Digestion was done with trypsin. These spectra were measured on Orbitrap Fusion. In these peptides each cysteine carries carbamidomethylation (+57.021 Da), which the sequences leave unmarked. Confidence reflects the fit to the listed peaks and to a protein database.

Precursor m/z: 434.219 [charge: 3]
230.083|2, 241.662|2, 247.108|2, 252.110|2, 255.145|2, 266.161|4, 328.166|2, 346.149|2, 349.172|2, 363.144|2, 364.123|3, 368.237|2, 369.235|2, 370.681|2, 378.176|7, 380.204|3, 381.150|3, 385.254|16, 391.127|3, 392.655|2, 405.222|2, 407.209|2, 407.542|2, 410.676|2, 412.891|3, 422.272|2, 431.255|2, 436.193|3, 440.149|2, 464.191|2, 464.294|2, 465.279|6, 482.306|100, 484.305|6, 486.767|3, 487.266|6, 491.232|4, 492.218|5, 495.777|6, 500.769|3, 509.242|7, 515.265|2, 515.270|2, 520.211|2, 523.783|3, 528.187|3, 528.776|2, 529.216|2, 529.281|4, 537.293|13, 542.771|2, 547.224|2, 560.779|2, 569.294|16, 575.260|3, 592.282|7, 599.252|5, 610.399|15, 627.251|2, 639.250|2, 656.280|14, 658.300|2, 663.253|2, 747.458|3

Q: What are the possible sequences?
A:
* YM[Oxidation]ENHKPPIR (confidence 99%)

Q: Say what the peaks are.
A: b2-64 (247.108) | internal-NH (252.110) | internal-HK (266.161) | internal-NHK (380.204) | internal-ENH (381.150) | y3 (385.254) | internal-M[Oxidation]EN (391.127) | y7^2+ (431.255) | b3 (440.149) | y4-18 (464.294) | y4-17 (465.279) | y4 (482.306) | y8-18^2+ (486.767) | y8-17^2+ (487.266) | y8^2+ (495.777) | internal-ENHK (509.242) | internal-M[Oxidation]ENH (528.187) | y9-64^2+ (537.293) | y9-17^2+ (560.779) | y9^2+ (569.294) | y5 (610.399) | b5-64 (627.251) | y6 (747.458)

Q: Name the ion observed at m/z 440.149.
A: m/z: 440.149 | Ion: b3 | Description: the first 3 residues (YME), charge 1+

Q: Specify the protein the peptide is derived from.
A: Phenylalanine--tRNA ligase alpha subunit (pheS, A0AAC9GJ67, Flavobacterium anhuiense), residues 175 to 184.

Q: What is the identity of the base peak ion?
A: m/z 482.306 represents y4, namely the last 4 residues (PPIR), charge 1+.

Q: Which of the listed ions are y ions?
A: y3, y4, y5, y6, y7, y8 and y9.